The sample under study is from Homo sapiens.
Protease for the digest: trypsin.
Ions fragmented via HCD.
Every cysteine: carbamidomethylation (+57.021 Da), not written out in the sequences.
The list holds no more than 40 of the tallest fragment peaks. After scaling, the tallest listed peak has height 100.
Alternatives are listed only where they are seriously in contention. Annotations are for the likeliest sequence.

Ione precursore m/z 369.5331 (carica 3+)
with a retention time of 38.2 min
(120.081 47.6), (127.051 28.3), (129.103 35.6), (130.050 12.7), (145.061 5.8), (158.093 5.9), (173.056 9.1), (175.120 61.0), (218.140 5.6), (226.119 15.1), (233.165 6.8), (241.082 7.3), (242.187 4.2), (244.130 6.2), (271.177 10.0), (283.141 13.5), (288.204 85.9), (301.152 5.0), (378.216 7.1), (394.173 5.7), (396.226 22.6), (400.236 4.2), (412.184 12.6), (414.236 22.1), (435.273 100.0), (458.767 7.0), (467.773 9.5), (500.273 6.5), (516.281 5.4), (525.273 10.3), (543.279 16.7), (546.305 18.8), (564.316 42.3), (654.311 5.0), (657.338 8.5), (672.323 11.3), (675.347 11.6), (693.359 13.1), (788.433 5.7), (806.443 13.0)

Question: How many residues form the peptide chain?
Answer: It contains 9 residues.

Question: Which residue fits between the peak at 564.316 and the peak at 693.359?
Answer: Gap of 129.043 observed, consistent with residue mass 129.043 for glutamate (E).

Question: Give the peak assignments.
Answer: immonium F = 120.081, a2 = 145.061, y1-NH3 = 158.093, b2 = 173.056, y1 = 175.120, y3 2+ = 218.140, internal KL = 242.187, internal DK = 244.130, y2-NH3 = 271.177, b3-H2O = 283.141, y2 = 288.204, b3 = 301.152, b4-H2O = 396.226, b4 = 414.236, y3 = 435.273, y7-H2O 2+ = 458.767, y7 2+ = 467.773, internal KLEE = 500.273, y8-H2O 2+ = 516.281, b5-H2O = 525.273, b5 = 543.279, y4-H2O = 546.305, y4 = 564.316, b6-H2O = 654.311, b6 = 672.323, y5-H2O = 675.347, y5 = 693.359, y6-H2O = 788.433, y6 = 806.443

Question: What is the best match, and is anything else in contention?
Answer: GDKLEEFLR
Posterior probability: 99%

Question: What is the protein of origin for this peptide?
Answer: Chondroitin sulfate synthase 3 (CHSY3, Q70JA7), residues 268 to 276.

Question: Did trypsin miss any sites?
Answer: After K3; 1 in total.